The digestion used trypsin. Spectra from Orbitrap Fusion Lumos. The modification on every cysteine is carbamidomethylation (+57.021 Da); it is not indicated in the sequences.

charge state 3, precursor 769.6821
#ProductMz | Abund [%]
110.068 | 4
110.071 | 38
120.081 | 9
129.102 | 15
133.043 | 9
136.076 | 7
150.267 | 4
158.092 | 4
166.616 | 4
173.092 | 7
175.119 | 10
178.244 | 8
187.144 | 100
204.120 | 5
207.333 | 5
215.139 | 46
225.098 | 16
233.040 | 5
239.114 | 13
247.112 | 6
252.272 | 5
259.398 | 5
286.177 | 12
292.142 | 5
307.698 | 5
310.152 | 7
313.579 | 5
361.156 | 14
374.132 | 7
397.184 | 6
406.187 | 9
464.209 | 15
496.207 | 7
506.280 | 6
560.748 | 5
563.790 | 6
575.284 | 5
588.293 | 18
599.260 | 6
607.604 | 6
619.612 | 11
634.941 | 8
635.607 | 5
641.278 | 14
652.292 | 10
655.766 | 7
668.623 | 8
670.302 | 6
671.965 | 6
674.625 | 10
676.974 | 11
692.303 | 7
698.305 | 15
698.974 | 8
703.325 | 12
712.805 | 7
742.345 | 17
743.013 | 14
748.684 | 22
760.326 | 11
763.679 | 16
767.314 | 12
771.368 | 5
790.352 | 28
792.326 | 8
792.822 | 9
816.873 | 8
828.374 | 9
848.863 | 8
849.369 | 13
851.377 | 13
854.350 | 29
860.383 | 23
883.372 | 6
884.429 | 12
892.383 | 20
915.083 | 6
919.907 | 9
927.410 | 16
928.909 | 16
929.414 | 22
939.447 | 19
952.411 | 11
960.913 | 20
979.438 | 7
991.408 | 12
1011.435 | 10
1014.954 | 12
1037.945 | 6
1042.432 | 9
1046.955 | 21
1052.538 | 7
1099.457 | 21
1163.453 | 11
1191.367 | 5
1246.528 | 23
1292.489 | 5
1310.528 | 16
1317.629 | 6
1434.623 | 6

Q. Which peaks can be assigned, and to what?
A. imm H (110.071) | imm F (120.081) | imm C(cam) (133.043) | y1-NH3 (158.092) | int. AT (173.092) | y1 (175.119) | a2 (187.144) | b2 (215.139) | int. HS (225.098) | int. TH (239.114) | int. VM(ox) (247.112) | b3 (286.177) | int. ATH-H2O (292.142) | int. ATH (310.152) | int. SLC (361.156) | int. ATHS (397.184) | y3 (406.187) | y8-CH4SO++ (464.209) | y8++ (496.207) | b10-H2O++ (563.790) | y5-CH4SO (588.293) | y5 (652.292) | y11++ (655.766) | y17+++ (674.625) | y18+++ (698.305) | y13-CH4SO++ (760.326) | precursor-H2O+++ (763.679) | y6 (767.314) | y7-CH4SO (790.352) | y13++ (792.326) | y13++ 13C (792.822) | b15++ (828.374) | y14++ (848.863) | y14++ 13C (849.369) | y7 (854.350) | y15-CH4SO++ (860.383) | y15-H2O++ (883.372) | b8 (884.429) | y15++ (892.383) | y8-CH4SO (927.410) | y16-CH4SO++ (928.909) | y16-CH4SO++ 13C (929.414) | y16++ (960.913) | y17-CH4SO++ (979.438) | y8 (991.408) | y17++ (1011.435) | y18-CH4SO++ (1014.954) | y18-H2O++ (1037.945) | y9-CH4SO (1042.432) | y18++ (1046.955) | y10-CH4SO (1099.457) | y10 (1163.453) | y11-CH4SO (1246.528) | y11 (1310.528)

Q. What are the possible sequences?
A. TIATHSLCIFGDHSDVM(ox)ACR (0.99)